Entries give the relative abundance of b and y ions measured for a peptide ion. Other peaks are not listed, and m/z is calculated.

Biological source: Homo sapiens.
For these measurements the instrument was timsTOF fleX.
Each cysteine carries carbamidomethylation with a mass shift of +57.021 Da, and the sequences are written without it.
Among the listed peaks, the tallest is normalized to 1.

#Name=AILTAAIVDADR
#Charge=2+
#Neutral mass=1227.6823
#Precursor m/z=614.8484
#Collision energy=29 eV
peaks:
399.260;0.396 <b4+>
470.297;0.448 <b5+>
541.334;0.418 <b6+>
575.278;0.403 <y5+>
654.419;0.090 <b7+>
688.362;0.589 <y6+>
759.400;1.000 <y7+>
830.437;0.500 <y8+>
931.484;0.530 <y9+>
1044.568;0.433 <y10+>

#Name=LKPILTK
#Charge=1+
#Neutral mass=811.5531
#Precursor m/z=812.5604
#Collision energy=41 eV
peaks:
248.160;1.000 <y2+>
361.245;0.837 <y3+>
452.323;0.395 <b4+>
474.329;0.442 <y4+>
565.407;0.651 <b5+>
571.381;0.663 <y5+>
666.455;0.582 <b6+>

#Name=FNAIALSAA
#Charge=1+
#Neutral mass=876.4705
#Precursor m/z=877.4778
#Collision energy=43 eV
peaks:
262.119;0.462 <b2+>
333.156;0.792 <b3+>
432.245;0.538 <y5+>
446.240;0.295 <b4+>
517.277;1.000 <b5+>
545.329;0.364 <y6+>
616.366;0.335 <y7+>
630.361;0.786 <b6+>
717.393;0.468 <b7+>
788.430;0.549 <b8+>

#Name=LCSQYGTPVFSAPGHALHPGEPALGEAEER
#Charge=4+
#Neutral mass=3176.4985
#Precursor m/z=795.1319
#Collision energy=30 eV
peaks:
274.122;0.901 <b2+>
402.198;0.879 <y7++>
433.204;0.396 <y3+>
652.276;0.406 <b5+>
933.958;1.000 <y18++>
969.477;0.846 <y19++>
1136.061;0.868 <y22++>
1184.588;0.385 <y23++>

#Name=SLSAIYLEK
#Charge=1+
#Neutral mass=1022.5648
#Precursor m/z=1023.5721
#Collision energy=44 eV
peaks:
552.303;0.500 <y4+>
635.340;1.000 <b6+>
665.387;0.419 <y5+>
736.424;0.860 <y6+>
823.456;0.302 <y7+>